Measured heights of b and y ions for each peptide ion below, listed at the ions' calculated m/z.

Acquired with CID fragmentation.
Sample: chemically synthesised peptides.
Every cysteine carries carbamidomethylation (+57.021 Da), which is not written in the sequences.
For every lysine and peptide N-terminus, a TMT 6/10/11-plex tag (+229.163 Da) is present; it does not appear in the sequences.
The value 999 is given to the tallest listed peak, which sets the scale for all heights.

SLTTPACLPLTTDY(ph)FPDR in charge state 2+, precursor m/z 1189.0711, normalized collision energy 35
387.199[90] y3
430.286[200] b2
531.334[300] b3
534.267[90] y4
604.255[130] y9²⁺
632.382[629] b4
729.434[30] b5
777.297[639] y5
789.339[20] y12²⁺
800.472[190] b6
824.857[40] y13²⁺
873.384[40] y14²⁺
892.324[110] y6
960.502[490] b7
974.432[20] y16²⁺
993.371[250] y7
1030.974[50] y17²⁺
1073.586[949] b8
1094.419[430] y8
1170.639[380] b9
1207.503[80] y9
1283.723[300] b10
1304.556[999] y10
1384.771[130] b11
1417.640[140] y11
1485.818[40] b12
1577.671[50] y12
1600.845[320] b13
1648.708[180] y13
1745.760[480] y14
1843.875[30] b14
1846.808[40] y15
1947.856[110] y16
1990.943[100] b15

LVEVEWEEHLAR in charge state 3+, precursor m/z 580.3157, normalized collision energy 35
175.119[40] y1
246.156[130] y2
248.653[120] y4²⁺
313.174[40] y5²⁺
343.254[30] b1
359.240[220] y3
377.696[40] y6²⁺
442.323[80] b2
470.735[569] y7²⁺
496.299[400] y4
535.257[90] y8²⁺
584.791[10] y9²⁺
625.342[519] y5
670.434[420] b4
690.854[300] b9²⁺
698.846[30] y11²⁺
747.396[180] b10²⁺
754.384[470] y6
782.914[160] b11²⁺
799.476[999] b5
940.464[250] y7
985.556[120] b6
1069.506[50] y8
1114.598[70] b7
1243.641[80] b8

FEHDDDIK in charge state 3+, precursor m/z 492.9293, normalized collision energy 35
322.174[40] b3²⁺
376.276[110] y1
377.239[30] b1
379.687[100] b4²⁺
437.201[110] b5²⁺
506.281[50] b2
551.256[30] b7²⁺
604.387[999] y3
643.340[20] b3
719.414[30] y4
834.441[20] y5

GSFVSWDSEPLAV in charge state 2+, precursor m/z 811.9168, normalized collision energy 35
399.260[348] y4
528.303[22] y5
615.335[22] y6
620.361[130] b4
707.393[65] b5
730.362[65] y7
893.472[130] b6
916.441[22] y8
1003.473[43] y9
1008.499[87] b7
1095.531[43] b8
1224.573[999] b9
1434.710[22] b11

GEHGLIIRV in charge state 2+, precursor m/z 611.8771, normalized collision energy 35
274.187[40] y2
287.192[90] b1
305.661[330] b4²⁺
362.203[559] b5²⁺
387.271[70] y3
404.264[50] y7²⁺
416.234[609] b2
418.745[709] b6²⁺
468.785[20] y8²⁺
475.287[160] b7²⁺
500.355[90] y4
553.293[999] b3
670.461[260] y6
723.399[380] b5
807.520[729] y7
836.483[410] b6
936.562[70] y8
949.567[200] b7

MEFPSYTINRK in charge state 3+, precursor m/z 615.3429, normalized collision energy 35
266.692[20] y2²⁺
361.211[122] b1
376.276[306] y1
430.779[61] y5²⁺
490.253[489] b2
512.311[61] y6²⁺
532.377[61] y2
555.827[20] y7²⁺
604.353[469] y8²⁺
637.322[387] b3
646.420[41] y3
677.888[999] y9²⁺
734.374[184] b4
742.409[754] y10²⁺
759.504[41] y4
821.406[265] b5
860.552[82] y5
984.470[122] b6
1085.517[82] b7
1110.647[20] y7
1198.602[41] b8
1207.700[122] y8

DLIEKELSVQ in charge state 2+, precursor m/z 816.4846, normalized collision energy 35
345.197[110] b1
458.281[80] b2
529.337[90] b5²⁺
571.365[80] b3
593.858[420] b6²⁺
650.400[500] b7²⁺
693.916[999] b8²⁺
700.408[110] b4
743.450[609] b9²⁺
932.561[110] y6
1057.666[20] b5
1061.604[90] y7
1174.688[50] y8
1186.708[30] b6
1287.772[80] y9
1299.792[30] b7
1386.824[20] b8
1485.893[10] b9